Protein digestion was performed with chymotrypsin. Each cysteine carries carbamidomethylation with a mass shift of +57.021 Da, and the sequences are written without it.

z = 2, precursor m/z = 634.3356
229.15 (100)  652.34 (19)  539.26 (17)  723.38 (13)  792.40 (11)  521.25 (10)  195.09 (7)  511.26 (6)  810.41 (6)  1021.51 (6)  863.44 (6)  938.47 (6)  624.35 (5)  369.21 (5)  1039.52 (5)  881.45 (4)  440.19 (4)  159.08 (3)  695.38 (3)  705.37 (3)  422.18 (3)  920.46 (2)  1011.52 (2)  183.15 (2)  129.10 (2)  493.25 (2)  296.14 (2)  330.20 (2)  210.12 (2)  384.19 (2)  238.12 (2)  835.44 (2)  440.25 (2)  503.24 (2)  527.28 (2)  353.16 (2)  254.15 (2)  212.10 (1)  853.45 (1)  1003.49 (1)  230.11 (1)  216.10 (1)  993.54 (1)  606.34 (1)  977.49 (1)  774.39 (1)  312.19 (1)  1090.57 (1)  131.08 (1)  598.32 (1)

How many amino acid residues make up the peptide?
Number of residues: 14.

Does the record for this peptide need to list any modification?
None.

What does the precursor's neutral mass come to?
Taking the proton mass 1.00728 off the m/z and then multiplying by 2 gives 1266.657 Da.

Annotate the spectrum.
y(2)	229.15
y(3)	330.20
b(2)	195.09
b(3)	296.14
b(4)	353.16
b(5)	440.19
b(6)	539.26
b(7)	652.34
b(8)	723.38
b(9)	810.41
b(10)	881.45
b(11)	938.47
b(12)	1039.52
y(3)-H2O	312.19
y(4)-H2O	369.21
y(5)-H2O	440.25
y(6)-H2O	527.28
y(7)-H2O	598.32
b(5)-H2O	422.18
b(6)-H2O	521.25
b(8)-H2O	705.37
b(9)-H2O	792.40
b(10)-H2O	863.44
b(11)-H2O	920.46
b(12)-H2O	1021.51
a(6)	511.26
a(7)	624.35
a(8)	695.38
a(10)	853.45
a(12)	1011.52
internal GT-CO	131.08
internal GT	159.08
internal ASA-H2O	212.10
internal GTG	216.10
internal ASA	230.11

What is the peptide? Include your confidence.
HGTGSVIASAGTPL (confident)

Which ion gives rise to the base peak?
m/z 229.15 is y(2): the last 2 residues (PL), charge 1+.

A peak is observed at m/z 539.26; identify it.
m/z 539.26, ion b(6), the first 6 residues (HGTGSV), charge 1+.

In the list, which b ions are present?
b2, b3, b4, b5, b6, b7, b8, b9, b10, b11 and b12.

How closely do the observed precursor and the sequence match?
Calculated m/z 634.3357 implies an error of -0.1 ppm.